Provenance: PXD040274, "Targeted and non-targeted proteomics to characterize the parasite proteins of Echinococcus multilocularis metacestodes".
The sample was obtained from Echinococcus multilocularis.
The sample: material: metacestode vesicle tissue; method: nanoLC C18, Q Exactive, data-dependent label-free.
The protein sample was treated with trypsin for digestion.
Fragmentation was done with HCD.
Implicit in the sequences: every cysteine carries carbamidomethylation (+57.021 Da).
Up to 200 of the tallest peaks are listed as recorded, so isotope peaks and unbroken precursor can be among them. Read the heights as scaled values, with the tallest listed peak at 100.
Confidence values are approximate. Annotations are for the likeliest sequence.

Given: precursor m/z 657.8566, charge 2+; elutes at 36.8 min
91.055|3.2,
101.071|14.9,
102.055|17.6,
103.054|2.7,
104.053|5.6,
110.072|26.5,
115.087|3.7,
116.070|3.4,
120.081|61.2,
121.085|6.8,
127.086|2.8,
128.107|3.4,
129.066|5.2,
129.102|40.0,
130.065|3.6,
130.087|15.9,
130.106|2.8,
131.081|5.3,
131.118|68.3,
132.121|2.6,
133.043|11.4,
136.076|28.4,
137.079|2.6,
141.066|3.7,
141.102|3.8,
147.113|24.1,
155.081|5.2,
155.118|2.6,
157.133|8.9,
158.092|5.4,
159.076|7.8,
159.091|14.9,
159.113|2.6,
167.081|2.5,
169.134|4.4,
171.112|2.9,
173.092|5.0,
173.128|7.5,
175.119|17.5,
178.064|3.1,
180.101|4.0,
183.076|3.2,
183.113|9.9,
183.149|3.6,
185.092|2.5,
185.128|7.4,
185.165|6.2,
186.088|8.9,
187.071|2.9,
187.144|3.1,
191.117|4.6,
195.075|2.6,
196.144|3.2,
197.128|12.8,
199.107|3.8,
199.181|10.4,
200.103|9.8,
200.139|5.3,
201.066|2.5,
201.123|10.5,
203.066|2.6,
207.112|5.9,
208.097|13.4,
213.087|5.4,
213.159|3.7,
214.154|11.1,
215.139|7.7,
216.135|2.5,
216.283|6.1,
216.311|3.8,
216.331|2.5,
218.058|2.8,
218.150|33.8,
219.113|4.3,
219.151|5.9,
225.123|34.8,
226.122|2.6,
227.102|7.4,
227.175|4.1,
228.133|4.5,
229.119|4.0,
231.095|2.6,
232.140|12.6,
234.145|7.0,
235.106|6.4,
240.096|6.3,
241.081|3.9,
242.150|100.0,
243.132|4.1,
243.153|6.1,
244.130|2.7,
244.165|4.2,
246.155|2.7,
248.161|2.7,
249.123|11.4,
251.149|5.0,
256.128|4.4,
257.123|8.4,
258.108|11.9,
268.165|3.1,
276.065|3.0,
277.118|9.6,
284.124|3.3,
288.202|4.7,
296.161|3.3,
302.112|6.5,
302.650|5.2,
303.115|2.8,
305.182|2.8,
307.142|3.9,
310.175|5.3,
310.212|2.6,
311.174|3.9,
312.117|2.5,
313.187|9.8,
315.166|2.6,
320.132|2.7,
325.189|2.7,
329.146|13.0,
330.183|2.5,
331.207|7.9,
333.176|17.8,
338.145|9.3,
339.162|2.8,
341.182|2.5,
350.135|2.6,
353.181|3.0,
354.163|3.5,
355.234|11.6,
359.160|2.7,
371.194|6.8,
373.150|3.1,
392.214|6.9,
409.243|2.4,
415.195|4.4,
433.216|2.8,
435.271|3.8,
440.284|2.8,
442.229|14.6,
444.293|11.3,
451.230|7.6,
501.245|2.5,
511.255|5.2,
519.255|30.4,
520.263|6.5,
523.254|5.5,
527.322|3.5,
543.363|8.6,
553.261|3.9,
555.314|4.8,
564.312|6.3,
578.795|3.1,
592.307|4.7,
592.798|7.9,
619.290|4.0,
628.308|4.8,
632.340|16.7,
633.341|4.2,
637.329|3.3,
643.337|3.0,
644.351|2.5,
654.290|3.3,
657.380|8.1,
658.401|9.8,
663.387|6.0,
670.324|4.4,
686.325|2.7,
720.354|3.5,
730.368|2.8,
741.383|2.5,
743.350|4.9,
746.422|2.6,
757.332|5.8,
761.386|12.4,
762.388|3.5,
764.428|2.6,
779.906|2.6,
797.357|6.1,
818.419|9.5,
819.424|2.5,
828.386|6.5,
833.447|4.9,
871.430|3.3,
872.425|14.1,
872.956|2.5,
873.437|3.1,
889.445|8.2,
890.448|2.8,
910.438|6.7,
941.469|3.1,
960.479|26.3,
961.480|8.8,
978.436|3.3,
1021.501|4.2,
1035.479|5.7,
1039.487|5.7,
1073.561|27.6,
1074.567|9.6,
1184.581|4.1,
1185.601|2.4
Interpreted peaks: 242.150 b2+ | 129.102 y1-H2O+ | 225.123 b2-NH3+ | 218.150 y2+ | 519.255 y4+ | 1073.561 y9+ | 960.479 y8+ | 147.113 y1+ | 333.176 y3+ | 102.055 E immonium | 632.340 y5+ | 130.087 y1-NH3+ | 159.091 W immonium | 101.071 Q immonium | 442.229 LAQE internal | 329.146 AQE internal | 761.386 y6+ | 355.234 b3+ | 214.154 a2+ | 201.123 y2-NH3+ | 313.187 QLA internal | 1074.567 y9+ isotope | 961.480 y8+ isotope | 889.445 y7+ | 592.798 y10-NH3++ | 371.194 QEL internal | 520.263 y4+ isotope | 243.153 b2+ isotope | 219.151 y2+ isotope | 200.139 y2-H2O+ | 592.307 y10-H2O++ | 415.195 LWD internal | 633.341 y5+ isotope | 762.388 y6+ isotope | 871.430 y7-H2O+ | 373.150 WDA internal | 353.181 QEL-H2O internal | 130.106 y1-H2O+ isotope | 890.448 y7+ isotope | 315.166 y3-H2O+ | 501.245 y4-H2O+ | 409.243 b4-NH3+
First choice: LQLAQELWDAK (almost certain)
Precursor mass error: +0.5 ppm
Intensity explained: 39%
Cleavages seen: 9 of 10
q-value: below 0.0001
Protein's organism: Echinococcus multilocularis
Residues the ladder does not order: L1-Q2